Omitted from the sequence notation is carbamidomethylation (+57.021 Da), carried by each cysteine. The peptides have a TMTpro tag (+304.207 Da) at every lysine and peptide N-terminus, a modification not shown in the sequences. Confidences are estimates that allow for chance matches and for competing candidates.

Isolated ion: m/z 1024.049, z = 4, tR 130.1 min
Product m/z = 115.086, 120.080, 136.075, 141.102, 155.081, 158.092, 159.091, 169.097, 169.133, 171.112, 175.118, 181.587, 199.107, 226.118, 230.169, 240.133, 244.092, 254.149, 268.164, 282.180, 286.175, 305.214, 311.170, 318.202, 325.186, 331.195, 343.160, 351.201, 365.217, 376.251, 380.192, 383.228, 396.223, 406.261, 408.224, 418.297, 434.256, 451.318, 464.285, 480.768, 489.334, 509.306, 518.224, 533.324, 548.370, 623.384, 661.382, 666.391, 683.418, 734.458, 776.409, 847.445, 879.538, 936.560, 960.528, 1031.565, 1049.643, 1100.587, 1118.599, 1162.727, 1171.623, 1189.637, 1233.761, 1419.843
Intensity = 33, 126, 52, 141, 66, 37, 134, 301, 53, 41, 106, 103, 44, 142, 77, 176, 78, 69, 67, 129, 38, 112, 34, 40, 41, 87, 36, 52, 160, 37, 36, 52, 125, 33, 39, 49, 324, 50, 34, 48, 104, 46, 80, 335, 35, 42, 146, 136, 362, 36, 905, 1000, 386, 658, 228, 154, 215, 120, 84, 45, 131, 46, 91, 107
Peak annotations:
847.445,b5
776.409,b4
936.560,y9
879.538,y8
683.418,y6
533.324,b2
434.256,b1
169.097,internal AP
960.528,b6
1049.643,y10
240.133,internal APA
1031.565,b7
661.382,b3
141.102,internal AP-CO
666.391,y6-NH3
159.091,Imm-W
1171.623,b9-H2O
282.180,internal PAL
120.080,Imm-F
396.223,internal PGLQ
1100.587,b8-H2O
305.214,tag ion
1419.843,y13
175.118,y1
1233.761,y12
1118.599,b8
518.224,internal PTFGD
244.092,internal QD
254.149,internal GPV
268.164,internal LGP
155.081,internal GP
383.228,internal PALT
351.201,internal GPVP
509.306,internal PGLQL
1189.637,b9
1162.727,y11
199.107,internal PT
171.112,internal LG
408.224,internal PAAPA
286.175,internal ALT
158.092,y1-NH3
343.160,internal VQD
311.170,internal APAA
464.285,internal PVPGL
406.261,a1
ID: EVQDALASAPAAPALTVSCPTFGDWALLGPVPGLQLR
Estimated probability: 90%
Elemental formula: C179[13C]7H295N45[15N]2O54S
Calculated mass: 4092.1679 Da
Bond coverage: 17 of 36
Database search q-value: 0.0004
Protein match: Microtubule-associated protein 1S (Map1s, Q8C052)
Protein positions: 151-187
Order not shown by the fragments: P10-D24, P30-V31, P32-L36

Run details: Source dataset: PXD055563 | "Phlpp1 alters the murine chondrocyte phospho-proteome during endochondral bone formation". The biological source of the sample is Mus musculus. Experimental condition: material: chondrocytes; extract: total protein (unenriched); fraction: 11. Digestion protease: trypsin. Tandem mass spectra were obtained on Orbitrap Fusion Lumos.